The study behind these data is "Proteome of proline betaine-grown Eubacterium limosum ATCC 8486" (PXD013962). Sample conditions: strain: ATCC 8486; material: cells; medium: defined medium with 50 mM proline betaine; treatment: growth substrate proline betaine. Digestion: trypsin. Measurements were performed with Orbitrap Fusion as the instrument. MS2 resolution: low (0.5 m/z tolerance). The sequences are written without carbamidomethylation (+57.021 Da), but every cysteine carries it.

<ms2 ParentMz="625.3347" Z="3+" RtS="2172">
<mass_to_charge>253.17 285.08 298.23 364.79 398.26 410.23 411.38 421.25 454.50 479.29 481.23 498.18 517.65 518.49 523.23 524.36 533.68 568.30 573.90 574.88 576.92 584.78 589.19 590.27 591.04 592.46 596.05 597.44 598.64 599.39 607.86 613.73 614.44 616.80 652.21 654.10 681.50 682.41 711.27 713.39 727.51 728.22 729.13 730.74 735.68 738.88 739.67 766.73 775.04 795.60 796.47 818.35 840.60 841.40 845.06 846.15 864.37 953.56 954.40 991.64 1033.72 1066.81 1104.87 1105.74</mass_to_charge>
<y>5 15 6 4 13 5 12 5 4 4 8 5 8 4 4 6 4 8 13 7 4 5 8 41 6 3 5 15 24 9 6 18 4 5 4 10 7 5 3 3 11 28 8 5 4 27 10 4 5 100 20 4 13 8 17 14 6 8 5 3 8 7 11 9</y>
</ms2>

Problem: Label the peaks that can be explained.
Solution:
481.23 → y4
568.30 → y5 +S
728.22 → y6 +C
364.79 → y6²⁺
841.40 → y7 +L
421.25 → y7²⁺
597.44 → y11²⁺
738.88 → y14²⁺ +GII
795.60 → y15²⁺ +L
845.06 → y16²⁺ +V
285.08 → b3 +NAV
398.26 → b4 +L
681.50 → b7 +GII
1033.72 → b11
573.90 → b12²⁺ +L
711.27 → y6-NH3
654.10 → b13²⁺ or y12²⁺
729.13 → y6 13C

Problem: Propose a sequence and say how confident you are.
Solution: {"NAVLGIIPAAILCSCSSK": 0.99}

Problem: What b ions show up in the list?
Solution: b3, b4, b7, b11 and b12.

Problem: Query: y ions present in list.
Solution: y4, y5, y6, y7, y11, y14, y15 and y16.